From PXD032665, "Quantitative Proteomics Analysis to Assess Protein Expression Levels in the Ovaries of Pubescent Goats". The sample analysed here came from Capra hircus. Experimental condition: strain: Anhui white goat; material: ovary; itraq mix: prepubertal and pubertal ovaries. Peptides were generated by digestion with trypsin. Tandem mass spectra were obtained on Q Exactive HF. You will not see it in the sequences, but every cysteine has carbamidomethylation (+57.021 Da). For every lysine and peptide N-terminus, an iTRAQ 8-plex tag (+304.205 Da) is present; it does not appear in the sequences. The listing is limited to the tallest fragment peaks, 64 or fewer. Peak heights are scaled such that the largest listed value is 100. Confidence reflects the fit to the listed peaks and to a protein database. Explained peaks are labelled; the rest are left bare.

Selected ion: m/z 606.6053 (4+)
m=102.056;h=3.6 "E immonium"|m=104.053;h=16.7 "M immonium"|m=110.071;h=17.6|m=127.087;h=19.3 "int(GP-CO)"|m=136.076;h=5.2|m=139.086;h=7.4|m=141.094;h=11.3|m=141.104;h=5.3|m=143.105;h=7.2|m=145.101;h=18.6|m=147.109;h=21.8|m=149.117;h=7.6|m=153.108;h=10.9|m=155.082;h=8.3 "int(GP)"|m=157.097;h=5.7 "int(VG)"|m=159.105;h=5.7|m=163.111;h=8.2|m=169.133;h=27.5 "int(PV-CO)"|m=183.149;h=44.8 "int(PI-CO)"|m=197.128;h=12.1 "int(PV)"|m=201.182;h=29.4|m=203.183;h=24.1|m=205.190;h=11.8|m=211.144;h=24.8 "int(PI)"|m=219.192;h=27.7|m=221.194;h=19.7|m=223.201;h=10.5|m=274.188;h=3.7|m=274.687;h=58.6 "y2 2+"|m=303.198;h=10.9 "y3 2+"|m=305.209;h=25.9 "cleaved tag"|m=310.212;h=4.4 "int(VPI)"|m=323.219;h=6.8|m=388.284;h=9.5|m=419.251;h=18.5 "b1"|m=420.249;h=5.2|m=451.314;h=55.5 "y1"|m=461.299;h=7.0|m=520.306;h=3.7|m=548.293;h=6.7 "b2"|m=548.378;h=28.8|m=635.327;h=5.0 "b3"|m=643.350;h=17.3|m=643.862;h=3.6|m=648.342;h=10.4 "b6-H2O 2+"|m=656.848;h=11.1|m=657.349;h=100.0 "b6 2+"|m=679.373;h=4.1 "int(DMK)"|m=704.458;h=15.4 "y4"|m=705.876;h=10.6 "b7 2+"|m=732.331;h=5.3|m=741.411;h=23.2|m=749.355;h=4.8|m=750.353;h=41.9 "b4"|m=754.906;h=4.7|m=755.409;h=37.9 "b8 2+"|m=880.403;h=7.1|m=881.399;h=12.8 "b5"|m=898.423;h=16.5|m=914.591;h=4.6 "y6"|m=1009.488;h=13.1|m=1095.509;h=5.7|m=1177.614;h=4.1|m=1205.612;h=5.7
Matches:
1. NESDMKPVPIVGPK 99%
Modifications: only the fixed ones | Monoisotopic mass: 2422.4022 Da | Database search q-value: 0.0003 | Precursor neutral mass: 2422.392 Da